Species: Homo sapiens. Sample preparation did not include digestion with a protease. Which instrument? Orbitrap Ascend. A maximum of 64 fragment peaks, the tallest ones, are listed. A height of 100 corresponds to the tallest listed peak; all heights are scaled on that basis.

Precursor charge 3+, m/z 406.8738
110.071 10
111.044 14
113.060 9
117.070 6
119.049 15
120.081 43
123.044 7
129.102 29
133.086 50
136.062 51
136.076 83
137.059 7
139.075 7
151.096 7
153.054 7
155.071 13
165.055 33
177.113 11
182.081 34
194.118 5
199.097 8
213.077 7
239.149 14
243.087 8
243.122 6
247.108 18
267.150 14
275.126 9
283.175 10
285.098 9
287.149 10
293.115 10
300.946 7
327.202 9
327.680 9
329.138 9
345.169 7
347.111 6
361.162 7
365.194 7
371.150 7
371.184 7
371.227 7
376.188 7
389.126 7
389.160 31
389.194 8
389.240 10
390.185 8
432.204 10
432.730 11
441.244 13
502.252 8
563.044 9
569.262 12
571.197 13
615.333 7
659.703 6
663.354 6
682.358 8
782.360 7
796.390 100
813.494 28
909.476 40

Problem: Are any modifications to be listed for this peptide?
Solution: The answer is no.

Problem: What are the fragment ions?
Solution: b6 at 796.390 | Y immonium at 136.076 | F immonium at 120.081 | b7 at 909.476 | y1 at 182.081 | a2 at 267.150 | b4 at 569.262 | H immonium at 110.071 | b3 at 432.204 | y2-NH3 at 293.115 | int(HHIN) at 502.252 | b6-NH3^2+ at 390.185 | int(HIN) at 365.194

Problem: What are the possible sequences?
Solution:
1) FFHHINLQY - 99%

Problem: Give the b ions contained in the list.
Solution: b3, b4, b6 and b7.